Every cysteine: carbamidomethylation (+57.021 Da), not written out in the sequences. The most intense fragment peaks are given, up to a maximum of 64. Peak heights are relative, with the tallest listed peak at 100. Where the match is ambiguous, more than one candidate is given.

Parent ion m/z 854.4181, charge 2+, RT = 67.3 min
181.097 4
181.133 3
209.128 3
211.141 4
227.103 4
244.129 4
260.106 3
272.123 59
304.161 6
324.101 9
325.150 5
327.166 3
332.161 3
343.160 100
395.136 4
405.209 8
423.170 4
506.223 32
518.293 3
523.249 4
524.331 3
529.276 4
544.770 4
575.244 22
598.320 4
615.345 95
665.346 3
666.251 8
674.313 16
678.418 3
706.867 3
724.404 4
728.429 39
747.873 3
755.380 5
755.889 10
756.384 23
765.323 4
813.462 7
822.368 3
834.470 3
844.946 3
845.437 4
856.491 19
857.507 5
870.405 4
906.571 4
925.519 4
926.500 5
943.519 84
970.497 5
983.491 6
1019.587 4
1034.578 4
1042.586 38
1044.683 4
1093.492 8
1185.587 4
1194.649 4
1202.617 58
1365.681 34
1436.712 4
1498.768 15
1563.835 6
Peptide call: [Carbamyl]-DLAYCVSQLPLTER (99%)
Mass error: -4.8 ppm | Explained intensity: 75% | Backbone bonds with an ion: 11 of 13 | Source protein: Condensin complex subunit 1 (NCAPD2, Q15021) | Organism: Homo sapiens | Residues the ladder does not order: D1-L2, E13-R14
Identified fragments: 304.161 [y2 +ER], 405.209 [y3 +T], 518.293 [y4 +L], 615.345 [y5 +P], 728.429 [y6 +L], 856.491 [y7 +Q], 943.519 [y8 +S], 1042.586 [y9 +V], 1202.617 [y10 +C], 1365.681 [y11 +Y], 1436.712 [y12 +A], 272.123 [b2 +[Carbamyl]-DL], 343.160 [b3 +A], 506.223 [b4 +Y], 666.251 [b5 +C], 765.323 [b6 +V], 1093.492 [b9 +SQL], 598.320 [y5-NH3], 926.500 [y8-NH3], 1185.587 [y10-NH3], 325.150 [b3-H2O], 244.129 [a2], 260.106 [internal CV], 324.101 [internal YC], 395.136 [internal AYC], 423.170 [internal YCV]

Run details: organism=Homo sapiens. Conditions of this sample: strain: BT-474; material: cultured breast cancer cells; extract: full proteome, hydrophilic strong anion exchange fractionation; fraction: 11. The protein sample was treated with trypsin for digestion. Tandem mass spectra were obtained by HCD.